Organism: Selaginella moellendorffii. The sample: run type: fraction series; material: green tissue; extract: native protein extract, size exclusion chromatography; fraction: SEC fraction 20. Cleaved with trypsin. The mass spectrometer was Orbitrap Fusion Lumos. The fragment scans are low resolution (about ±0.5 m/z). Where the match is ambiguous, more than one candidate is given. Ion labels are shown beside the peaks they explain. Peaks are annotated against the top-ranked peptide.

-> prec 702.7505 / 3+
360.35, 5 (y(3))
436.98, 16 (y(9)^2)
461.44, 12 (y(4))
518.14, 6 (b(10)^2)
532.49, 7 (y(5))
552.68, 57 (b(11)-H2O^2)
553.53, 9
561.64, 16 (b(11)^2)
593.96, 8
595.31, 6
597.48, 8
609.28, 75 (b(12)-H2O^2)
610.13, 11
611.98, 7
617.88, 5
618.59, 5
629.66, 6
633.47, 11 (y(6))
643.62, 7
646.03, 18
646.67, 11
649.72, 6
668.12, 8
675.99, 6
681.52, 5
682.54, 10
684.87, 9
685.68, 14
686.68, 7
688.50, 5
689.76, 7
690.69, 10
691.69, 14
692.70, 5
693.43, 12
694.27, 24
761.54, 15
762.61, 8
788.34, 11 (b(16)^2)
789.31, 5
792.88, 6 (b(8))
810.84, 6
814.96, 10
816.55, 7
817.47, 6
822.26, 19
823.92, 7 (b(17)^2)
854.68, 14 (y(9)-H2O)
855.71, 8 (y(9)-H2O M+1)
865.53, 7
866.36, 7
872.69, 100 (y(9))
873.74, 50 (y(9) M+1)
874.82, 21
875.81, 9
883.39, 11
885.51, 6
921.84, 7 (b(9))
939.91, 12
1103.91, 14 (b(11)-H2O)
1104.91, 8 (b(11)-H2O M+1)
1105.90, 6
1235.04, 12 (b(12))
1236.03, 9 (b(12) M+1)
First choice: GVLKPIAIELSLPAATATGQR
Estimated probability: 99%
Could also be: none
Mods: none; Monoisotopic mass: 2105.2208 Da; Error: +4.2 ppm; Bonds covered: 9 of 20; Residues whose order the peaks leave open: G1-I8, P13-A15, G19-R21